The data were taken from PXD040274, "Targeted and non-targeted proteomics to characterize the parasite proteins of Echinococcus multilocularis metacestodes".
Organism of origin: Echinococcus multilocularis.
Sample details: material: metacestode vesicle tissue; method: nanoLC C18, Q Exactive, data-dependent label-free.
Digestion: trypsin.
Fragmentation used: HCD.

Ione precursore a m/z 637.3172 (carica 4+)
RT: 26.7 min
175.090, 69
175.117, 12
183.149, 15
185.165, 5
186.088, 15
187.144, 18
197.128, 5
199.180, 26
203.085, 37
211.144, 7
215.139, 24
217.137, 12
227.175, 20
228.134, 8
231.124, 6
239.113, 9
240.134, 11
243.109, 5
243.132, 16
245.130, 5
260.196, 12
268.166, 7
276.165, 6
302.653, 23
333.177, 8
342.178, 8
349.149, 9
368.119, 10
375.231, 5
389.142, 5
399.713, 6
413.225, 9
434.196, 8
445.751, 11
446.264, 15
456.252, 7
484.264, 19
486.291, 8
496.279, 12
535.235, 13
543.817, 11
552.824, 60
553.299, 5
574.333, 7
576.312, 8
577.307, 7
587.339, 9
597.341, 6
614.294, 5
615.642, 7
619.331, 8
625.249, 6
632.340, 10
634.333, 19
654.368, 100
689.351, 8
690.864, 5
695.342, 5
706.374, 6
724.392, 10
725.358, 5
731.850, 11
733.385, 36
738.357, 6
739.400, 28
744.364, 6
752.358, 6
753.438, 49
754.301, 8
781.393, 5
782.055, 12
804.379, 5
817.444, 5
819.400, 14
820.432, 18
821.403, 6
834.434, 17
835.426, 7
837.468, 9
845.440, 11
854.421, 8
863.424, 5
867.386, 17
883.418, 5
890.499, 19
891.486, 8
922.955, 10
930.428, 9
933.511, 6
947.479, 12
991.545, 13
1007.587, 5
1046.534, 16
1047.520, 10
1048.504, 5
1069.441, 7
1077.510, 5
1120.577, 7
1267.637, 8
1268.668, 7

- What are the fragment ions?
    175.090 a2+
  175.117 y1+
  203.085 b2+
  276.165 y2+
  368.119 internal HDD
  413.225 y3+
  445.751 y8++
  484.264 y4+
  496.279 y9++
  535.235 b9++
  597.341 y5+
  615.642 y16+++
  634.333 y11++
  654.368 y6+
  690.864 y12++
  725.358 internal PIFETH
  739.400 y13++
  744.364 y19+++
  753.438 y7+
  782.055 y20+++
  821.403 b7-H2O+
  854.421 y15++
  890.499 y8+
  922.955 y16++
  991.545 y9+
  1069.441 b9+
  1120.577 y10+
  1267.637 y11+

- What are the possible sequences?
  AMLEEKHDDPIFETHVGIAHTR, probability 99%
Probable second peptide in the scan: KGQYVWTNEDDGAALSR/3 at m/z 637.31, with y3+ 375.231, y6+ 574.333, b5+ 576.312, y8+ 804.379